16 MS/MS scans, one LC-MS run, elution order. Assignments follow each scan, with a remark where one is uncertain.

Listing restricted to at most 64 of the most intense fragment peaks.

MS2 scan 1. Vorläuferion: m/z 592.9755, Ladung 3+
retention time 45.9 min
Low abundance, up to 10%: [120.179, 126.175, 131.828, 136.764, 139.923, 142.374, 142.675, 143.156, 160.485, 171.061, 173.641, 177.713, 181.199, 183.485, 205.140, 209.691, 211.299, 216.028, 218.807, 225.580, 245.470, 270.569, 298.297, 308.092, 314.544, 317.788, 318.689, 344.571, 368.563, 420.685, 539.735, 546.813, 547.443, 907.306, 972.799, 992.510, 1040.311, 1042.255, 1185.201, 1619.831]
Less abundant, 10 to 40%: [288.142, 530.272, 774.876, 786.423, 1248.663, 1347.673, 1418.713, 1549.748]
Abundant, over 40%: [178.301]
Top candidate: LVMAESEKSQKLEER, 90%
Monoisotopic mass: 1775.9087 Da; Share of listed intensity explained: 25%; Bond coverage: 5 of 14; Neutral mass: 1775.905 Da
Peak labels: 288.14 (z2 +ER), 530.27 (z4 +LE), 786.42 (z6 +QK), 774.88 (z13²⁺), 992.51 (c9), 1248.66 (c11 +QK), 1619.83 (c14 +LEE), 1347.67 (z11+H), 1418.71 (z12+H), 1549.75 (z13+H)

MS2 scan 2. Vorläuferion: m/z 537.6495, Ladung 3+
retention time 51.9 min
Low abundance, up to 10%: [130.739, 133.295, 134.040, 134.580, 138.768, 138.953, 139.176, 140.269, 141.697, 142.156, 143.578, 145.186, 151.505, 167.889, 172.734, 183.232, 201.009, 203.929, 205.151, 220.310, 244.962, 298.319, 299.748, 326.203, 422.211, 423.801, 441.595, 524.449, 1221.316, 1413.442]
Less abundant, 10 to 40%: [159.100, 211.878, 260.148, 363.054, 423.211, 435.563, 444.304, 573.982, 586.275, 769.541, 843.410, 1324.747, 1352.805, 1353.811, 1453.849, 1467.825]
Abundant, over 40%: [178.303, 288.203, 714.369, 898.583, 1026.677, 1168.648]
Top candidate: KAARVIIEKYYTR, 99%
Monoisotopic mass: 1609.9304 Da; Share of listed intensity explained: 63%; Bond coverage: 8 of 12; Neutral mass: 1609.927 Da
Peak labels: 159.10 (z1 +R), 260.15 (z2 +T), 423.21 (z3 +Y), 586.28 (z4 +Y), 714.37 (z5 +K), 843.41 (z6 +E), 422.21 (z6²⁺), 1168.65 (z9 +VII), 1324.75 (z10 +R), 288.20 (c3 +KAA), 444.30 (c4 +R), 769.54 (c7 +VII), 898.58 (c8 +E), 1026.68 (c9 +K), 1352.81 (c11 +YY), 1453.85 (c12 +T), 1467.83 (z12+H), 1353.81 (c11 13C)

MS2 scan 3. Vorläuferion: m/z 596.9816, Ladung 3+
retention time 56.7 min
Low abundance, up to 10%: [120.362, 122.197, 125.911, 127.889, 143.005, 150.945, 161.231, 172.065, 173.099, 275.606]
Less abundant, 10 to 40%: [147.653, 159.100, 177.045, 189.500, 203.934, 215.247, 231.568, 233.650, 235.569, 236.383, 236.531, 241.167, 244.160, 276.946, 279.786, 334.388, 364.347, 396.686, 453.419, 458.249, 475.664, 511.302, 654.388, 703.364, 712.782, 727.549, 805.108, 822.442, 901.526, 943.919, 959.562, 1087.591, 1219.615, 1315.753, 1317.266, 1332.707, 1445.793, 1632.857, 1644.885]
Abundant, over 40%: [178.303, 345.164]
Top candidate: EVVETQEGKTTIIEGR, 90%
Monoisotopic mass: 1787.9265 Da; Share of listed intensity explained: 29%; Bond coverage: 7 of 15; Neutral mass: 1787.923 Da
Peak labels: 159.10 (z1 +R), 345.16 (z3 +EG), 458.25 (z4 +I), 901.53 (z8), 1087.59 (z10 +EG), 822.44 (z15²⁺), 703.36 (c6), 1219.62 (c11), 1332.71 (c12 +I), 1445.79 (c13 +I), 1644.89 (z15+H)

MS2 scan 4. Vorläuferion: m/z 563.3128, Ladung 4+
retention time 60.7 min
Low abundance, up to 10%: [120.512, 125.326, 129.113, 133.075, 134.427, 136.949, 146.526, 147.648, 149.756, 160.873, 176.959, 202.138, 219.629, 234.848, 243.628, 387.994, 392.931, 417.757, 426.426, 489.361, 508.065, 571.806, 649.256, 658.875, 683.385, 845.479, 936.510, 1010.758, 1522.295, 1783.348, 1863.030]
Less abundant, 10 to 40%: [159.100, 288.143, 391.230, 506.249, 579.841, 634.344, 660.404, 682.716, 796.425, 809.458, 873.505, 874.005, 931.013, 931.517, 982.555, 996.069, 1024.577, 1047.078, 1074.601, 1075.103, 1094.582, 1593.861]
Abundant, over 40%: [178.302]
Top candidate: STGKGIVEFASKPAARKAFER, 90%
Monoisotopic mass: 2249.2280 Da; Share of listed intensity explained: 48%; Bond coverage: 9 of 20; Neutral mass: 2249.222 Da
Peak labels: 159.10 (z1 +R), 288.14 (z2 +E), 506.25 (z4 +AF), 634.34 (z5 +K), 796.43 (z14²⁺), 931.01 (z17²⁺ +GIV), 682.72 (z19³⁺ +GK), 391.23 (c4), 660.40 (c7 +GIV), 936.51 (c9 +EF), 1094.58 (c11 +AS), 809.46 (c16²⁺), 873.51 (c17²⁺ +K), 982.56 (c19²⁺ +AF), 1047.08 (c20²⁺ +E), 874.01 (c17²⁺ 13C), 931.52 (z17²⁺ 13C)

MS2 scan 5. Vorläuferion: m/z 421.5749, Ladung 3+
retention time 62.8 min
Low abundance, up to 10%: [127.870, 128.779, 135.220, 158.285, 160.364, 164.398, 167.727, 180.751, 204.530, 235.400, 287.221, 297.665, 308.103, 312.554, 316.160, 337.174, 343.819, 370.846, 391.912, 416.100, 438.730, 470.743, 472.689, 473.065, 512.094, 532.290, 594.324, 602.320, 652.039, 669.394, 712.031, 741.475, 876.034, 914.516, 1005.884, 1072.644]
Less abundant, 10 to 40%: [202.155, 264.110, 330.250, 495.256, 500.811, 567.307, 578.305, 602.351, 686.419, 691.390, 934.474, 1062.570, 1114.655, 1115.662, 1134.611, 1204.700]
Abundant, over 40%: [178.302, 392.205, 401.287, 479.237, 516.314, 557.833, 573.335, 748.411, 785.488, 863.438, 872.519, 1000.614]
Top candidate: LAKADGIVSKNF, 99%
Monoisotopic mass: 1261.7030 Da; Share of listed intensity explained: 76%; Bond coverage: 11 of 11; Neutral mass: 1261.703 Da
Peak labels: 495.26 (y4), 594.32 (y5 +V), 264.11 (z2 +NF), 392.21 (z3 +K), 479.24 (z4 +S), 578.31 (z5 +V), 691.39 (z6 +I), 748.41 (z7 +G), 863.44 (z8 +D), 934.47 (z9 +A), 1062.57 (z10 +K), 567.31 (z11²⁺ +A), 202.16 (c2 +LA), 330.25 (c3 +K), 401.29 (c4 +A), 516.31 (c5 +D), 573.34 (c6 +G), 686.42 (c7 +I), 785.49 (c8 +V), 872.52 (c9 +S), 1000.61 (c10 +K), 500.81 (c10²⁺), 1114.66 (c11 +N), 557.83 (c11²⁺), 1134.61 (z11+H)

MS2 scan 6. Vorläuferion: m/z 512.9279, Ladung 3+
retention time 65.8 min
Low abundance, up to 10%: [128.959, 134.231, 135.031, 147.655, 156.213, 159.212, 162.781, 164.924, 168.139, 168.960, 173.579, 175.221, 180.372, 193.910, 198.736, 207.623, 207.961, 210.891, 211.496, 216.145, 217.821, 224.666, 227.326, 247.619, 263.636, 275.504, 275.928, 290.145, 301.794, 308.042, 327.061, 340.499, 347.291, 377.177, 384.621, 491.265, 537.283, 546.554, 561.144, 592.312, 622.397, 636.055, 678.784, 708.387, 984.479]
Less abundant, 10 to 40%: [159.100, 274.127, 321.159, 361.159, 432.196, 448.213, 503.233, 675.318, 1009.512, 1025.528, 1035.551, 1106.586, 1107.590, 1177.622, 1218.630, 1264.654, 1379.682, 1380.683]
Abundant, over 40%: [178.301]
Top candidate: GVM(+15.99)AVTAVTATAASDR, 99%
Monoisotopic mass: 1535.7614 Da; Share of listed intensity explained: 49%; Bond coverage: 9 of 15; Neutral mass: 1535.762 Da
Peak labels: 290.15 (y2 +DR), 377.18 (y3 +S), 448.21 (y4 +A), 1380.68 (y14), 159.10 (z1 +R), 274.13 (z2 +D), 361.16 (z3 +S), 432.20 (z4 +A), 503.23 (z5 +A), 675.32 (z7 +AT), 321.16 (c3 +GVM(+15.99)), 491.27 (c5 +AV), 592.31 (c6 +T), 1035.55 (c11), 1106.59 (c12 +A), 1177.62 (c13 +A), 1264.65 (c14 +S), 1379.68 (c15 +D), 1218.63 (z13+H), 1107.59 (c12 13C)

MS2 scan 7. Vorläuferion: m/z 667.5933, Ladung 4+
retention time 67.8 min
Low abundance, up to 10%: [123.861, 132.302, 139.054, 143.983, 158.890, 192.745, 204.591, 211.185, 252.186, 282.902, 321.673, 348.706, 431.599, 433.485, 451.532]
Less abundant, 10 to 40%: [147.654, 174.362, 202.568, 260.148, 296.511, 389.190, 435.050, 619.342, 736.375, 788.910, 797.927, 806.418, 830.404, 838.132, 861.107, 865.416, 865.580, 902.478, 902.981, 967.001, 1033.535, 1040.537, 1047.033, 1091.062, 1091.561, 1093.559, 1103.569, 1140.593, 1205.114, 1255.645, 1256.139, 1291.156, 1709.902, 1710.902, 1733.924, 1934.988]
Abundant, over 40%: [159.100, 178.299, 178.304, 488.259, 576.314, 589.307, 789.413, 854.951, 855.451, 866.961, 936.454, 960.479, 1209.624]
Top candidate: AYGPGIEPTGNM(+15.99)VKKRAEFTVETR, 99%
Monoisotopic mass: 2666.3486 Da; Share of listed intensity explained: 74%; Bond coverage: 14 of 23; Neutral mass: 2666.344 Da
Peak labels: 159.10 (z1 +R), 260.15 (z2 +T), 389.19 (z3 +E), 488.26 (z4 +V), 589.31 (z5 +T), 736.38 (z6 +F), 865.42 (z7 +E), 936.45 (z8 +A), 797.93 (z13²⁺), 854.95 (z14²⁺ +N), 1047.03 (z18²⁺), 1103.57 (z19²⁺ +I), 806.42 (z22³⁺ +GPG), 576.31 (c6), 960.48 (c10), 788.91 (c15²⁺), 866.96 (c16²⁺ +R), 902.48 (c17²⁺ +A), 967.00 (c18²⁺ +E), 1040.54 (c19²⁺ +F), 1091.06 (c20²⁺ +T), 1140.59 (c21²⁺ +V), 1205.11 (c22²⁺ +E), 1255.65 (c23²⁺ +T), 1093.56 (z9+H), 1709.90 (z14+H), 789.41 (c15²⁺ 13C), 855.45 (z14²⁺ 13C), 902.98 (c17²⁺ 13C), 1091.56 (c20²⁺ 13C), 1256.14 (c23²⁺ 13C), 1710.90 (z14+H 13C)

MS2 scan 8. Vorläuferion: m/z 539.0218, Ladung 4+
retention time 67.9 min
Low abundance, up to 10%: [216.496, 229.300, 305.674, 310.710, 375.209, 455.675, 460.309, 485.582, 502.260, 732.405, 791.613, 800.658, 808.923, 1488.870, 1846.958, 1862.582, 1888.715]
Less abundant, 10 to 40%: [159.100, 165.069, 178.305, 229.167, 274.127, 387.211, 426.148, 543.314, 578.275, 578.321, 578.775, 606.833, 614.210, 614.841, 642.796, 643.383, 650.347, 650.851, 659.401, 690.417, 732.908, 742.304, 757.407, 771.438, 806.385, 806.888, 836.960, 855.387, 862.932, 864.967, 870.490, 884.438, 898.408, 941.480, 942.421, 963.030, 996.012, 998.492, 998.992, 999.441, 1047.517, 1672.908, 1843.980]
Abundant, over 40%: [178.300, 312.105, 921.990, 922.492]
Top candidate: M(+15.99)M(+15.99)NGMKLSGREIDVRIDR, 99%
Monoisotopic mass: 2152.0551 Da; Share of listed intensity explained: 59%; Bond coverage: 15 of 17; Neutral mass: 2152.058 Da
Peak labels: 159.10 (z1 +R), 274.13 (z2 +D), 387.21 (z3 +I), 543.31 (z4 +R), 757.41 (z6 +DV), 870.49 (z7 +I), 578.32 (z9²⁺ +RE), 606.83 (z10²⁺ +G), 650.35 (z11²⁺ +S), 864.97 (z15²⁺), 921.99 (z16²⁺ +N), 165.07 (c1 +M(+15.99)), 312.11 (c2 +M(+15.99)), 426.15 (c3 +N), 614.21 (c5 +GM), 742.30 (c6 +K), 855.39 (c7 +L), 942.42 (c8 +S), 999.44 (c9 +G), 578.28 (c10²⁺ +R), 642.80 (c11²⁺ +E), 806.39 (c14²⁺ +IDV), 884.44 (c15²⁺ +R), 998.49 (c17²⁺ +ID), 1672.91 (z14+H), 1843.98 (z16+H), 578.78 (c10²⁺ 13C), 650.85 (z11²⁺ 13C), 922.49 (z16²⁺ 13C), 998.99 (c17²⁺ 13C)

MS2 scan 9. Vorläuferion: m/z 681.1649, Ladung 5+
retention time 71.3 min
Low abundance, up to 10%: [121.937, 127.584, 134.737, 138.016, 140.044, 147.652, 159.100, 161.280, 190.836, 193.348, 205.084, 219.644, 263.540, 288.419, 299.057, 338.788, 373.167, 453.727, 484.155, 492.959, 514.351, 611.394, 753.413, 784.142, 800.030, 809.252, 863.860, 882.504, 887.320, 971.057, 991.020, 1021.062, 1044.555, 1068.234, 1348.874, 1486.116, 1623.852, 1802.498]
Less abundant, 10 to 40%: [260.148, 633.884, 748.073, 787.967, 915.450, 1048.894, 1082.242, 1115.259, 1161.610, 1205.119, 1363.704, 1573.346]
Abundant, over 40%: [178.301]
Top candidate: AISEAQESVTKTTNYSTVPQKQTLPVAPRTR, 60%
Neutral mass: 3400.788 Da
Peak labels: 159.10 (z1 +R), 260.15 (z2 +T), 787.97 (z14²⁺), 748.07 (z20³⁺), 1161.61 (c11), 1363.70 (c13 +TT), 1205.12 (c22²⁺), 1082.24 (c30³⁺)

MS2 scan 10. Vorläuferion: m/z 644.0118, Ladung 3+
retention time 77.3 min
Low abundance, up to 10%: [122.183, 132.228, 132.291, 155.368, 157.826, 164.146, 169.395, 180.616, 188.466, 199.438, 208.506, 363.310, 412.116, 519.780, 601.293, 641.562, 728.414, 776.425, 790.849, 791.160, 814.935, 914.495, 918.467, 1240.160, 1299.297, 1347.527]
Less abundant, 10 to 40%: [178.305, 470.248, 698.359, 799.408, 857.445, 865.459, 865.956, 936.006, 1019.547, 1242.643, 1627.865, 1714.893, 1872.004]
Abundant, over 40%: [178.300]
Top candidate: SISQQKSGVSITIDDPVR, 90%
Monoisotopic mass: 1929.0167 Da; Share of listed intensity explained: 28%; Bond coverage: 7 of 17; Neutral mass: 1929.014 Da
Peak labels: 601.29 (y5), 470.25 (z4), 698.36 (z6 +ID), 799.41 (z7 +T), 1242.64 (z12), 857.45 (z16²⁺), 776.43 (c7), 1019.55 (c10 +GVS), 1627.87 (z15+H), 1714.89 (z16+H)

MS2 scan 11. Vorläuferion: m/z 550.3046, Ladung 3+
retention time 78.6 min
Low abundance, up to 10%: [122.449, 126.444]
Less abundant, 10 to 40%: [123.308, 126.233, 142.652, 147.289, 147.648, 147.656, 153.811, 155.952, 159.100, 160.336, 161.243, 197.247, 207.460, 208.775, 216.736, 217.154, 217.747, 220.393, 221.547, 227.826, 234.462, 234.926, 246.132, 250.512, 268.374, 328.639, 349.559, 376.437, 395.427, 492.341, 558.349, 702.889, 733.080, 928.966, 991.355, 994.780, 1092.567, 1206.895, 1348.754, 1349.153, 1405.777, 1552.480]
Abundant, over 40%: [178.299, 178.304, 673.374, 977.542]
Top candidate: DLGKFQVATDALKSR, 90%
Monoisotopic mass: 1647.8944 Da; Share of listed intensity explained: 30%; Bond coverage: 4 of 14; Neutral mass: 1647.892 Da
Peak labels: 159.10 (z1 +R), 246.13 (z2 +S), 558.35 (z5 +ALK), 673.37 (z6 +D), 977.54 (c9), 1092.57 (c10 +D), 702.89 (c13²⁺ +ALK), 1348.75 (z12+H), 1405.78 (z13+H)

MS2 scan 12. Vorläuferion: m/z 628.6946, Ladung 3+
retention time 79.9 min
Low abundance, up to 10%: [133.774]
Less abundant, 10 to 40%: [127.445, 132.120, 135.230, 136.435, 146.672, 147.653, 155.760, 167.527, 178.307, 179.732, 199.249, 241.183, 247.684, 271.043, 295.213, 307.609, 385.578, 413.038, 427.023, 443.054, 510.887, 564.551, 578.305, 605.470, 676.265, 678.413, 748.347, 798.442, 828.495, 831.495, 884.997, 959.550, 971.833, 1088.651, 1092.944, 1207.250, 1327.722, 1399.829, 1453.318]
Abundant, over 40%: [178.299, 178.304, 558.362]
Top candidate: VALEKSVSQKVAAAMPVR, 90%
Monoisotopic mass: 1883.0663 Da; Share of listed intensity explained: 22%; Bond coverage: 6 of 17; Neutral mass: 1883.062 Da
Peak labels: 798.44 (z8), 1327.72 (z13), 885.00 (z17²⁺), 558.36 (c5), 831.50 (c8 +SVS), 959.55 (c9 +Q), 1399.83 (c14)

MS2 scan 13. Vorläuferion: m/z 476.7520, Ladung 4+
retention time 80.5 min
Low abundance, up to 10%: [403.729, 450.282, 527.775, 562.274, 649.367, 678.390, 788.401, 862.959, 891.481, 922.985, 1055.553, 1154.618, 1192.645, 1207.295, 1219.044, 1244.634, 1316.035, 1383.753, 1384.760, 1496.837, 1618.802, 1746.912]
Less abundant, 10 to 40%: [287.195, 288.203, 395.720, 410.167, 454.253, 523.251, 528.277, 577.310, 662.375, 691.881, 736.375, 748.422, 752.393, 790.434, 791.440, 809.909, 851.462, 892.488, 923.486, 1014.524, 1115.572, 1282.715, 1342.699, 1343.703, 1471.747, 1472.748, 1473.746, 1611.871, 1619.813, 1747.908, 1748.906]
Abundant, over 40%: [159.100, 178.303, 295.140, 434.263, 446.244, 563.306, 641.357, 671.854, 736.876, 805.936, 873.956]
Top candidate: YNDITKVYTQVEFKR, 99%
Monoisotopic mass: 1902.9840 Da; Share of listed intensity explained: 86%; Bond coverage: 14 of 14; Neutral mass: 1902.979 Da
Peak labels: 450.28 (y3 +FKR), 678.39 (y5 +VE), 159.10 (z1 +R), 287.20 (z2 +K), 434.26 (z3 +F), 563.31 (z4 +E), 662.38 (z5 +V), 790.43 (z6 +Q), 395.72 (z6²⁺), 891.48 (z7 +T), 446.24 (z7²⁺), 527.78 (z8²⁺ +Y), 577.31 (z9²⁺ +V), 641.36 (z10²⁺ +K), 691.88 (z11²⁺ +T), 748.42 (z12²⁺ +I), 805.94 (z13²⁺ +D), 862.96 (z14²⁺ +N), 295.14 (c2 +YN), 410.17 (c3 +D), 523.25 (c4 +I), 752.39 (c6 +TK), 851.46 (c7 +V), 1014.52 (c8 +Y), 1115.57 (c9 +T), 1342.70 (c11 +QV), 671.85 (c11²⁺), 1471.75 (c12 +E), 736.38 (c12²⁺), 1618.80 (c13 +F), 809.91 (c13²⁺), 1746.91 (c14 +K), 873.96 (c14²⁺), 288.20 (z2+H), 791.44 (z6+H), 892.49 (z7+H), 1055.55 (z8+H), 1154.62 (z9+H), 1282.72 (z10+H), 1383.75 (z11+H), 1496.84 (z12+H), 1611.87 (z13+H), 1343.70 (c11 13C), 1384.76 (z11+H 13C), 1472.75 (c12 13C), 1473.75 (c12 13C2), 1619.81 (c13 13C), 1747.91 (c14 13C), 1748.91 (c14 13C2)

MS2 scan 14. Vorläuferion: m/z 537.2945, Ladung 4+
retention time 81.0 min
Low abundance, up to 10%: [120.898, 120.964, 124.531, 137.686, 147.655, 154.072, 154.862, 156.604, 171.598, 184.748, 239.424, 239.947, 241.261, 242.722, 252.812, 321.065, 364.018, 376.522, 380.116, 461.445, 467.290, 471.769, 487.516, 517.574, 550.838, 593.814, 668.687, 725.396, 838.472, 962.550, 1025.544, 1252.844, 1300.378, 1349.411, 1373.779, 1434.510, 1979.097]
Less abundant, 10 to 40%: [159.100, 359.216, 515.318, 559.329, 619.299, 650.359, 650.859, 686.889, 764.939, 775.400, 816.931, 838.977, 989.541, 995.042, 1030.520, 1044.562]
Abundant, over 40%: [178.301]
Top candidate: GPYHFRAPSRIFWRTVR, 99%
Monoisotopic mass: 2145.1497 Da; Share of listed intensity explained: 43%; Bond coverage: 9 of 16; Neutral mass: 2145.149 Da
Peak labels: 159.10 (z1 +R), 359.22 (z3 +TV), 515.32 (z4 +R), 559.33 (z8²⁺), 686.89 (z11²⁺ +APS), 764.94 (z12²⁺ +R), 838.47 (z13²⁺ +F), 619.30 (c5), 775.40 (c6 +R), 1030.52 (c9 +APS), 593.81 (c10²⁺ +R), 650.36 (c11²⁺ +I), 816.93 (c13²⁺ +FW), 995.04 (c16²⁺ +RTV), 962.55 (z7+H), 1373.78 (z11+H), 650.86 (c11²⁺ 13C), 838.98 (z13²⁺ 13C)

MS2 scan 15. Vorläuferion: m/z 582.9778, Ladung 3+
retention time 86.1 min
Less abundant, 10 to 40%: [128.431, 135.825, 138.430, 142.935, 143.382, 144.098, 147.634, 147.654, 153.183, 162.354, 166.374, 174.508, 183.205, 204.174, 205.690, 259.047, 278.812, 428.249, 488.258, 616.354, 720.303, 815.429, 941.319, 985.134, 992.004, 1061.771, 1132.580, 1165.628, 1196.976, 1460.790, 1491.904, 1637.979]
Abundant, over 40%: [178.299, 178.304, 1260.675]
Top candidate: TVVTGIEMFHKSLER, 90%
Monoisotopic mass: 1745.9134 Da; Share of listed intensity explained: 25%; Bond coverage: 4 of 14; Neutral mass: 1745.912 Da
Peak labels: 488.26 (z4), 616.35 (z5 +K), 815.43 (z14²⁺), 1132.58 (c10), 1260.68 (c11 +K), 1460.79 (c13 +SL)

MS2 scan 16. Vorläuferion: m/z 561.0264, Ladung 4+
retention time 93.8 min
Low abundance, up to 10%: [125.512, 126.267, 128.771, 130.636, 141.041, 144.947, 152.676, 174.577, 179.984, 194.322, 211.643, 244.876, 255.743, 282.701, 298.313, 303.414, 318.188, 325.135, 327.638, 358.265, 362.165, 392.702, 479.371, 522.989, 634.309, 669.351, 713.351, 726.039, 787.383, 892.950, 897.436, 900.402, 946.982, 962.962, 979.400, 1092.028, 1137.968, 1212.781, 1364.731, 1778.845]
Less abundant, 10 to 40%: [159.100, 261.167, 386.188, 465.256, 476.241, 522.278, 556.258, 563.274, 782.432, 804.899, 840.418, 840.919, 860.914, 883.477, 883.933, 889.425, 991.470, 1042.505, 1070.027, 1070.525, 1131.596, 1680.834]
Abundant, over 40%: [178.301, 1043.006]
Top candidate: SRGFGFITFTNPEHASVAM(+15.99)R, 99%
Monoisotopic mass: 2240.0797 Da; Share of listed intensity explained: 54%; Bond coverage: 14 of 19; Neutral mass: 2240.076 Da
Peak labels: 159.10 (z1 +R), 476.24 (z4 +VAM(+15.99)), 563.27 (z5 +S), 634.31 (z6 +A), 386.19 (z7²⁺ +H), 556.26 (z10²⁺ +NPE), 787.38 (z14²⁺), 860.91 (z15²⁺ +F), 889.43 (z16²⁺ +G), 962.96 (z17²⁺ +F), 991.47 (z18²⁺ +G), 713.35 (z19³⁺ +R), 261.17 (c2 +SR), 318.19 (c3 +G), 465.26 (c4 +F), 522.28 (c5 +G), 669.35 (c6 +F), 782.43 (c7 +I), 883.48 (c8 +T), 1131.60 (c10 +FT), 804.90 (c14²⁺), 840.42 (c15²⁺ +A), 883.93 (c16²⁺ +S), 1042.51 (c19²⁺ +VAM(+15.99)), 1778.85 (z16+H), 840.92 (c15²⁺ 13C), 1043.01 (c19²⁺ 13C)

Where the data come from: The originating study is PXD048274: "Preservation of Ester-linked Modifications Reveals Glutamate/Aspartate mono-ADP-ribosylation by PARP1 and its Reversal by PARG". In terms of species, the sample is from Homo sapiens. The study develops sample preparation that preserves labile ester-linked modifications to detect aspartate/glutamate mono-ADP-ribosylation by PARP1 and its removal by PARG. These runs are mono-ADP-ribose peptide enrichments (AbD43647 antibody) from H2O2-treated HPF1 knockout U2OS cells, prepared as whole cell lysate or nuclear soluble fraction and acquired with HCD- or ETD-based methods. HPF1KO U2OS cells, 2 mM H2O2 10 min; whole cell or nuclear soluble lysate; acidic Arg-C Ultra digestion (pH 5, 3 h); anti-mono-ADPr peptide IP; Orbitrap Fusion Lumos with FAIMS, adenine-ion-triggered HCD or ETD fragmentation. Conditions of this sample: strain: U2OS; material: cells; genotype: HPF1 knockout; treatment: hydrogen peroxide; dose: 2 mM; time: 10 min; extract: nuclear soluble fraction, mono-ADP-ribose peptide enrichment. The proteins underwent trypsin digestion. The instrument in this experiment was Orbitrap Fusion Lumos; ions were fragmented by ETD.